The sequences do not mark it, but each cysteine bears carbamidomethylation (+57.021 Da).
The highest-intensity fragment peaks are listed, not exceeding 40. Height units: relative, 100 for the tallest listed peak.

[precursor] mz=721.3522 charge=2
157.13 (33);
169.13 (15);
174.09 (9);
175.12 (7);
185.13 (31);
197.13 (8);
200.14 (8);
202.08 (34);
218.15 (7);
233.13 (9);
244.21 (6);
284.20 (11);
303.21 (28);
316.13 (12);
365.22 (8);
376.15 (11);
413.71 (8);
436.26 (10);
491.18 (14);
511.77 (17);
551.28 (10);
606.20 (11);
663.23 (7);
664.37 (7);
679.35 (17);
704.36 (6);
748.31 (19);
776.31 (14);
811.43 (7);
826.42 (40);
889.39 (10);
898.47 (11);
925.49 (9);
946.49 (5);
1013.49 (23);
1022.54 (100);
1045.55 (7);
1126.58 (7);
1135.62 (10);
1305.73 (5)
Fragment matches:
174.09  a2
200.14  y2-H2O
202.08  b2
218.15  y2
316.13  b3
365.22  y3
436.26  y4
551.28  y5
664.37  y6
811.43  y7
898.47  y8
1013.49  y9
1126.58  y10
Candidate sequences:
1. NSNIDSFIDAFAK, probability 99%
PTMs: none | Chemical formula: C64H96N16O22 | Calculated monoisotopic mass: 1440.6885 Da | Error: +0.9 ppm | Bond coverage: 10 of 12 | Protein's organism: Entamoeba histolytica

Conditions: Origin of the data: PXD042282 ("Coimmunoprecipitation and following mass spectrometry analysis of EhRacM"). The material is from Entamoeba histolytica HM-1:IMSS. The sample: strain: HM-1:IMSS; material: trophozoites; genotype: HA-EhRacM overexpression; treatment: DSP crosslinking; medium: BIS medium; extract: anti-HA co-immunoprecipitation eluate. For digestion, trypsin was used. Mass spectrometer used: Orbitrap Fusion Lumos.